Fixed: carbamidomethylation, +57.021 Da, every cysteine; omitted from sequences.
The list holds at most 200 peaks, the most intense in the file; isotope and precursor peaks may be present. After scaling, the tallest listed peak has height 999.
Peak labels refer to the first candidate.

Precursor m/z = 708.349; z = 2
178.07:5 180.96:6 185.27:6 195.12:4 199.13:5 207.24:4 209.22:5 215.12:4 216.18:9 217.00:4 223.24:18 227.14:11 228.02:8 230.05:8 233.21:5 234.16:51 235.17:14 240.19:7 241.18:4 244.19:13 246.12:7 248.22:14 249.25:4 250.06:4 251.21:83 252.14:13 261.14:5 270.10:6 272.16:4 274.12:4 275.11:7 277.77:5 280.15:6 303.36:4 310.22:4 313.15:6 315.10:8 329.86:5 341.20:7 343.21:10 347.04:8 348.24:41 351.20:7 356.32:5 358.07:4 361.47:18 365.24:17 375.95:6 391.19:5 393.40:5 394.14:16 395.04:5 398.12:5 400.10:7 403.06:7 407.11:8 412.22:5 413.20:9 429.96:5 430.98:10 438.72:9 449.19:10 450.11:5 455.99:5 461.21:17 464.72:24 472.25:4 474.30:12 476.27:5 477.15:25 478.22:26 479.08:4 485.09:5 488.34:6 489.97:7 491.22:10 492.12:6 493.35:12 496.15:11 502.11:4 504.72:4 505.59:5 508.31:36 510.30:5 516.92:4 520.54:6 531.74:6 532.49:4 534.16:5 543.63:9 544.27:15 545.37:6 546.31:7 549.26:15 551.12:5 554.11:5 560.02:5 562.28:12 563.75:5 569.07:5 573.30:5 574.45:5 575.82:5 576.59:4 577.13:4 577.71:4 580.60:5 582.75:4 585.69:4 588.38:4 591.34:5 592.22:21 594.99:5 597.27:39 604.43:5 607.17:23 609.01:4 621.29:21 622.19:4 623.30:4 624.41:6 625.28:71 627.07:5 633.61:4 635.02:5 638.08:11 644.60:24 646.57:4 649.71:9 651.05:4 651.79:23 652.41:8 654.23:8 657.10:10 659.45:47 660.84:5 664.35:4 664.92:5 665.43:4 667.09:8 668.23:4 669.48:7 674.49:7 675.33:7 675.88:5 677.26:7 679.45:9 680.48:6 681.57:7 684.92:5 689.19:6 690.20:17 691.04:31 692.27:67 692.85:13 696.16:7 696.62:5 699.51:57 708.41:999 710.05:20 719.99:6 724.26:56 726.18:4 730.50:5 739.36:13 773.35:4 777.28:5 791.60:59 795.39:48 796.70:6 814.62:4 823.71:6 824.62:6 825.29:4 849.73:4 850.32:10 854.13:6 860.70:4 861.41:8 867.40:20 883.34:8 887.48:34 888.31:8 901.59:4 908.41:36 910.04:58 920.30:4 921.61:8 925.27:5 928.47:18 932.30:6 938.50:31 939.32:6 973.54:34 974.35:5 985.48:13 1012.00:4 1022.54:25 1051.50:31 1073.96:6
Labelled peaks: 234.16 = y2; 477.15 = y5; 592.22 = y6; 739.36 = y7; 867.40 = y8; 938.50 = y9; 1051.50 = y10; 251.21 = b2; 365.24 = b3; 478.22 = b4; 549.26 = b5; 677.26 = b6; 216.18 = y2-H2O; 233.21 = b2-H2O; 347.04 = b3-H2O; 348.24 = b3-NH3; 461.21 = b4-NH3; 659.45 = b6-H2O; 223.24 = a2; 699.51 = parent-H2O++; 479.08 = b4 13C; 939.32 = y9 13C
Top candidate: LHNLAQFDGGESK
Probability correct: 99%
Mods: none | Molecular formula: C61H94N18O21 | Matched intensity: 17% | Bonds covered: 8 of 12 | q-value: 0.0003 | Protein: Transformation/transcription domain-associated protein (Trrap, Q80YV3) | Species: Mus musculus | Precursor neutral mass: 1414.683 Da

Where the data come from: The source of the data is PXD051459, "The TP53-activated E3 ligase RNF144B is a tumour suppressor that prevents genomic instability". The sample was taken from Mus musculus. GFP-sorted MEFs lysed in 6 M urea/200 mM ammonium bicarbonate, sonicated, digested with trypsin and Lys-C; 2 µg analysed label-free by LC-MS/MS with a 90 min gradient on an Orbitrap Eclipse; Proteome Discoverer/Mascot search. Sample details: material: oncogene-expressing (E1A, HRas G12V) mouse embryonic fibroblasts; genotype: Rnf144b knockdown (shRNA); medium: DMEM with 10% FBS. The protein sample was treated with trypsin for digestion. Mass spectrometer Orbitrap Eclipse, fragmentation HCD. The fragment scans are low resolution (about ±0.5 m/z).